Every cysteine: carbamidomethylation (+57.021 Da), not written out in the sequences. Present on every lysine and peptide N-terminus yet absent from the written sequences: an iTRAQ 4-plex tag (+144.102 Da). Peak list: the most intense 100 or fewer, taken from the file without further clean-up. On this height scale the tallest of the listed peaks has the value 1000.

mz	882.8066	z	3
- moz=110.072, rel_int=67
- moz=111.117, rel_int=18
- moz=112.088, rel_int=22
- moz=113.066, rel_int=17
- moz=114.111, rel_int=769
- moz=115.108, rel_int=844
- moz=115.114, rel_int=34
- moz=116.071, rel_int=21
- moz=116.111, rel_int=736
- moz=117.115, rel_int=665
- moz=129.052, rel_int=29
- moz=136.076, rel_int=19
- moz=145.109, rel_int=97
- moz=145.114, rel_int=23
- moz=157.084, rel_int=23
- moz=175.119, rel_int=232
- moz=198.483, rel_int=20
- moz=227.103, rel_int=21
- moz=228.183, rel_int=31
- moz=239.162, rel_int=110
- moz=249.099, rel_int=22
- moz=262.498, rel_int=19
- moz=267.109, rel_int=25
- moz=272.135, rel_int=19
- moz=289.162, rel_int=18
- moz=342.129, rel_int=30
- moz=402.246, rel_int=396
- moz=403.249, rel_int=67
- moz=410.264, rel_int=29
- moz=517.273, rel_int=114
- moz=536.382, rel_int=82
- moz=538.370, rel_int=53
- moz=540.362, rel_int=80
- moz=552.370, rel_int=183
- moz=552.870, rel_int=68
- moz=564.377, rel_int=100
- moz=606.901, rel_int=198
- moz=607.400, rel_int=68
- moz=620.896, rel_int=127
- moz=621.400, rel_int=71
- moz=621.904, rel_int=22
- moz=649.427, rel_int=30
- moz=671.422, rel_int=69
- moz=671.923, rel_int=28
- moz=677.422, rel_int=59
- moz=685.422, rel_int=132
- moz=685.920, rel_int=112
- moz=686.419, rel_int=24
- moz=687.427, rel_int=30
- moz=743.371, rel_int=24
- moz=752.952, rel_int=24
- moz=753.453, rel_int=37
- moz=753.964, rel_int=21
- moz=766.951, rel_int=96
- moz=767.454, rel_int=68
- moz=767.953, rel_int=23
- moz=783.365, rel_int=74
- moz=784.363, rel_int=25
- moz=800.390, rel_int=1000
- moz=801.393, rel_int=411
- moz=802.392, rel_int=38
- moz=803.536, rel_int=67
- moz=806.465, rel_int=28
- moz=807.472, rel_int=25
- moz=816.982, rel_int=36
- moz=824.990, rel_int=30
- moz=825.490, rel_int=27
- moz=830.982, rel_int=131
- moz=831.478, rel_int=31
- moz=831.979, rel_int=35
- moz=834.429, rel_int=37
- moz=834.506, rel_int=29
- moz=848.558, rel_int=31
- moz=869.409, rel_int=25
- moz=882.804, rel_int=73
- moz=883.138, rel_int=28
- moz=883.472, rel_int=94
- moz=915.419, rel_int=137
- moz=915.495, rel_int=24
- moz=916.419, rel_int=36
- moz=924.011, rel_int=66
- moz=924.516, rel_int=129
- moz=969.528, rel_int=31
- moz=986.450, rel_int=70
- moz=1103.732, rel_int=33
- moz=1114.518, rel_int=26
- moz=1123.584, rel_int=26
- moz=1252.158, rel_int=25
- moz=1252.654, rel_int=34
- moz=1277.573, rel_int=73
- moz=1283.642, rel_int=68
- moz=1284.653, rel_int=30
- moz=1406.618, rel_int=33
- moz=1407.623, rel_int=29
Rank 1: KFPGIKHEYQAN(deam)GPEDLNR 0.99
Elemental formula: C110[13C]9H184N31[15N]3O34 | Mass error: +2.0 ppm | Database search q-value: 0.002 | Source protein: Destrin (Dstn, Q9R0P5) | Protein positions: 127-145 | Species: Mus musculus | Neutral mass: 2645.398 Da | Order taken from the database: K1-F2, P3-K6, P14-E15
Peak labels: 110.072 [imm. H] | 112.088 [imm. R-NH3] | 114.111 [reporter] | 115.108 [reporter] | 115.114 [reporter] | 116.111 [reporter] | 117.115 [reporter] | 136.076 [imm. Y] | 145.109 [intact tag] | 175.119 [y1] | 227.103 [int(PE)] | 249.099 [int(HE-H2O)] | 267.109 [int(HE)] | 272.135 [y2-NH3] | 289.162 [y2] | 342.129 [int(PED)] | 402.246 [y3] | 403.249 [y3 iso1] | 410.264 [int(KH)] | 517.273 [y4] | 536.382 [a2] | 540.362 [int(PGIK)] | 552.370 [b6++] | 552.870 [b6++ iso1] | 564.377 [b2] | 620.896 [b7++] | 621.400 [b7++ iso1] | 621.904 [b7++ iso2] | 677.422 [int(PGIKH)] | 685.422 [b8++] | 685.920 [b8++ iso1] | 686.419 [b8++ iso2] | 743.371 [y6] | 766.951 [b9++] | 767.454 [b9++ iso1] | 767.953 [b9++ iso2] | 783.365 [y7-NH3] | 784.363 [y7-NH3 iso1] | 800.390 [y7] | 801.393 [y7 iso1] | 802.392 [y7 iso2] | 806.465 [int(PGIKHE)] | 807.472 [int(PGIKHE) iso1] | 830.982 [b10++] | 831.478 [b10++ iso1] | 831.979 [b10++ iso2] | 882.804 [p+++] | 883.138 [p+++ iso1] | 915.419 [y8] | 915.495 [b12-NH3++] | 916.419 [y8 iso1] | 924.011 [b12++] | 924.516 [b12++ iso1] | 986.450 [y9] | 1103.732 [b6] | 1114.518 [y10] | 1277.573 [y11] | 1406.618 [y12] | 1407.623 [y12 iso1]

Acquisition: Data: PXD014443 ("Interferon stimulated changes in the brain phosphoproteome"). The sample analysed here came from Mus musculus. Recorded for this sample: material: primary astrocytes; extract: singly phosphorylated peptides; fraction: 2. Proteins were subjected to digestion with trypsin. Instrument for these spectra: Q Exactive.